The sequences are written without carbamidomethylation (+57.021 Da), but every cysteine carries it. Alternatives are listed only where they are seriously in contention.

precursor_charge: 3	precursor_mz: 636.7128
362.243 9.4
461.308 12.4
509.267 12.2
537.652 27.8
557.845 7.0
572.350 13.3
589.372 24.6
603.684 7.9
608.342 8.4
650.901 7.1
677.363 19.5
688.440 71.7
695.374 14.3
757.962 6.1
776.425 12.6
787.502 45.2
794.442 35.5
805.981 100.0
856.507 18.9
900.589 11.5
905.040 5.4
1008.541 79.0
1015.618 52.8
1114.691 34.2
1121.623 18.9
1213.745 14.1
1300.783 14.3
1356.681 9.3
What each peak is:
- y_3, 362.243
- y_4, 461.308
- y_5, 589.372
- y_6, 688.440
- y_7, 787.502
- y_8, 900.589
- y_9, 1015.618
- y_10, 1114.691
- y_10++, 557.845
- y_11, 1213.745
- y_12, 1300.783
- y_12++, 650.901
- y_15++, 805.981
- y_15+++, 537.652
- y_16++, 856.507
- y_17++, 905.040
- b_5, 509.267
- b_6, 608.342
- b_7, 695.374
- b_8, 794.442
- b_10, 1008.541
- b_11, 1121.623
- y_5-NH3, 572.350
- b_7-H2O, 677.363
- b_8-H2O, 776.425
Best candidate: VPTPNVSVVDLVVQVSKK
Assignment confidence: 99%
Other possibilities: none in contention
Formula: C86H150N22O26
Monoisotopic mass: 1907.1092 Da
Error: +3.9 ppm
Share of listed intensity explained: 97%
Observed mass: 1907.117 Da

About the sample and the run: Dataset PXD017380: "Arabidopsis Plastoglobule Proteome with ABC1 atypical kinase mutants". This one is from Arabidopsis thaliana. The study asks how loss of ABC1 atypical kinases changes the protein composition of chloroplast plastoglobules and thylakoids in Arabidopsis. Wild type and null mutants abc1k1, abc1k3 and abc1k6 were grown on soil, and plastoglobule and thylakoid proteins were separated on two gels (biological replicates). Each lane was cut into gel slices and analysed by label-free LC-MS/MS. The sample: strain: Col-0; time: 2.5 weeks growth; medium: soil, 16 hour photoperiod. Proteins were cut into peptides with trypsin. Data acquired on Q Exactive.